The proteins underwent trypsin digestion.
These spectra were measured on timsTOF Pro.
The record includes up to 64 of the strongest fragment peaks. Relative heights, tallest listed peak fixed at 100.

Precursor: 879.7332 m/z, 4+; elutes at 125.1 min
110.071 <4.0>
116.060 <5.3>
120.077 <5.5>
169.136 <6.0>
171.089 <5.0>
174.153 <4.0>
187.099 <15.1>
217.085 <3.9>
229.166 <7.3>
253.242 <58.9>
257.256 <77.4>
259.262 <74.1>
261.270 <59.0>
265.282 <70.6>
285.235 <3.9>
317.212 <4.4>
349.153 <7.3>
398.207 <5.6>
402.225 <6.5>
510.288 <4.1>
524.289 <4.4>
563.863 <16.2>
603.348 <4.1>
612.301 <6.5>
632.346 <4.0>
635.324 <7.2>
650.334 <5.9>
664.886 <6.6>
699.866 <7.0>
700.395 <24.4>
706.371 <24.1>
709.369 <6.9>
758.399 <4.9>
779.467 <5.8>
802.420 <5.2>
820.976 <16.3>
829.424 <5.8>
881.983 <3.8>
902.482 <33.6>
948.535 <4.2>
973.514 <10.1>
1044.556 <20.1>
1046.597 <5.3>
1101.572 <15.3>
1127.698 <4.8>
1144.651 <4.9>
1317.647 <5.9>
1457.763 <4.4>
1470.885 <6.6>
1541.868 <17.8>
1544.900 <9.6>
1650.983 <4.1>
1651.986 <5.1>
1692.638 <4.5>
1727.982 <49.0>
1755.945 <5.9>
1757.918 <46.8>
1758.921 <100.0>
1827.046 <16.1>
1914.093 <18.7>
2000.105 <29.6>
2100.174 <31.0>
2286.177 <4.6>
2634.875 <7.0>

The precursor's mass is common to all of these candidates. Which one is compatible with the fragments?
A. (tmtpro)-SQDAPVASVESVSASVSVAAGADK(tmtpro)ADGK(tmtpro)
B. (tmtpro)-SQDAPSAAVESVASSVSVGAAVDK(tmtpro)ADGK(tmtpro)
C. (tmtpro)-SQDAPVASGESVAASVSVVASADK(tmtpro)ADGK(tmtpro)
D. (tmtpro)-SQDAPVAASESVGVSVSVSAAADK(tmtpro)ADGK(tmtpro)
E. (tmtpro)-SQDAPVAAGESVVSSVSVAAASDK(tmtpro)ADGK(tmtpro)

E, which is (tmtpro)-SQDAPVAAGESVVSSVSVAAASDK(tmtpro)ADGK(tmtpro).

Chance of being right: 99%
Fragment ions: 563.86 [y5²⁺], 635.32 [b3], 664.89 [y7²⁺], 700.40 [y8²⁺], 706.37 [b4], 820.98 [y11²⁺], 902.48 [b6], 948.54 [y14-H2O²⁺], 973.51 [b7], 1044.56 [b8], 1101.57 [b9], 1317.65 [b11], 1541.87 [y10], 1727.98 [y12], 1827.05 [y13], 1914.09 [y14], 2100.17 [y16]